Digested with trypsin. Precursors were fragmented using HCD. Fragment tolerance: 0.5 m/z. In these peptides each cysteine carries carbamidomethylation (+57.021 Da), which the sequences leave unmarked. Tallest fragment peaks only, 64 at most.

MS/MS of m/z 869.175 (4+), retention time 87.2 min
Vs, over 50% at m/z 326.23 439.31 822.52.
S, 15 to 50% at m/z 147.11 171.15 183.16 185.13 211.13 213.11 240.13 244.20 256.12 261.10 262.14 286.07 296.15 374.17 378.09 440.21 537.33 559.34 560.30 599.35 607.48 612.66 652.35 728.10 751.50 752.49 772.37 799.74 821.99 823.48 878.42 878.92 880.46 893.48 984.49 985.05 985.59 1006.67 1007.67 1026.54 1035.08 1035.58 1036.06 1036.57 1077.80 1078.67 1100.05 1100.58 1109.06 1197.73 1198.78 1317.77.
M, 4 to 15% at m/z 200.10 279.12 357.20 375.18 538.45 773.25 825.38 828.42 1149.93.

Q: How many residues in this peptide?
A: 32 residues in total.

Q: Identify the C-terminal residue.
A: Lysine (K).

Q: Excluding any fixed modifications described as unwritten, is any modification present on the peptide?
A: No, there is none to report.

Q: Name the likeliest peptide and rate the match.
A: IPLDPIAGYKEPACDDPDTEQAALAAVDYINK
P(correct): 0.98

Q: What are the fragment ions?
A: 147.11: y1 | 183.16: a2 | 211.13: b2 | 244.20: y2-NH3 | 261.10: y2 | 296.15: a3 | 357.20: y3-NH3 | 374.17: y3 | 439.31: b4 | 440.21: b4 isotope | 537.33: y4 | 599.35: b11²⁺ | 652.35: y5 | 751.50: y6 | 822.52: y7 | 823.48: y7 isotope | 878.92: b16²⁺ | 893.48: y8 | 984.49: b18²⁺ | 1006.67: y9 | 1007.67: y9 isotope | 1035.08: b19²⁺ | 1077.80: y10 | 1197.73: b11 | 1198.78: b11 isotope | 1317.77: b25-H2O²⁺

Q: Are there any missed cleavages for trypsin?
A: It contains 1, located after K10.